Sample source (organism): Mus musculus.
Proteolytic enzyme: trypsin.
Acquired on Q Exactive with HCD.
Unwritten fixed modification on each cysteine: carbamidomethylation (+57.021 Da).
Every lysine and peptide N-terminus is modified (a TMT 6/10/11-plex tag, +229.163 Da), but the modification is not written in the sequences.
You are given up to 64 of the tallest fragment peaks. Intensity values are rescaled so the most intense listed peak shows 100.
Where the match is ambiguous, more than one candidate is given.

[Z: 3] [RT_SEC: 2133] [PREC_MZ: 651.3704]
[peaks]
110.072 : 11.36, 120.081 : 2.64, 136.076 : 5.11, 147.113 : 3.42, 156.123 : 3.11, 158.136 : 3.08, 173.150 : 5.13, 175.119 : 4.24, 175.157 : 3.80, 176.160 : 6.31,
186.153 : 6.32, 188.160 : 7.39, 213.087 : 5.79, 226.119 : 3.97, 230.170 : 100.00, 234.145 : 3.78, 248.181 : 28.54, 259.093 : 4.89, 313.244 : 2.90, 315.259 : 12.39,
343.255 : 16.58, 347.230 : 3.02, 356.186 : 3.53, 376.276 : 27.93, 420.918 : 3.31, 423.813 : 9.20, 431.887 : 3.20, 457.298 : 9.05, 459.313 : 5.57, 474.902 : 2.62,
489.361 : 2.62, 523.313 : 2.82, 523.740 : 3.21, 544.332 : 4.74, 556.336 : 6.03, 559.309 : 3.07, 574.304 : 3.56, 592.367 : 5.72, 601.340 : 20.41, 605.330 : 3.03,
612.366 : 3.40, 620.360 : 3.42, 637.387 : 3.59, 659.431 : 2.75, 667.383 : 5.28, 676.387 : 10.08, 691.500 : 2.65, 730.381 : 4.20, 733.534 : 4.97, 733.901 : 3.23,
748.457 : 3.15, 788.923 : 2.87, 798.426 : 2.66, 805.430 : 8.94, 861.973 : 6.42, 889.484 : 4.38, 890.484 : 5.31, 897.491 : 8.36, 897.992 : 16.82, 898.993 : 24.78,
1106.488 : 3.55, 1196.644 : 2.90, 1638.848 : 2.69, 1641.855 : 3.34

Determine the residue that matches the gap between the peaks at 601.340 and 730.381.
It works out to 129.041, which fits glutamate (E) (residue mass 129.043).

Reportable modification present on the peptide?
Yes, methylation on E2.

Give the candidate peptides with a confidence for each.
1) LE(me)DECSELKK | 85%

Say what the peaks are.
| m/z | ion |
|---|---|
| 376.276 | y1 +K |
| 733.534 | y2 +K |
| 423.813 | y3++ +L |
| 676.387 | y7++ |
| 733.901 | y8++ +D |
| 805.430 | y9++ +E(me) |
| 343.255 | b1 +L |
| 601.340 | b3 +E(me)D |
| 730.381 | b4 +E |
| 1106.488 | b7 +CSE |
| 788.923 | b9++ +LK |
| 667.383 | y7-H2O++ |
| 315.259 | a1 |
| 230.170 | intact tag |

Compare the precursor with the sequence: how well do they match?
The m/z should be 651.3708 in theory, so the error is -0.6 ppm.

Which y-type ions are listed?
y1, y2, y3, y7, y8 and y9.

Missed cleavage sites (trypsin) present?
No cut occurred after K9, so the count is 1.

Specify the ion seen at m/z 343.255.
The signal at m/z 343.255 corresponds to b1, namely the first residue (L), charge 1+.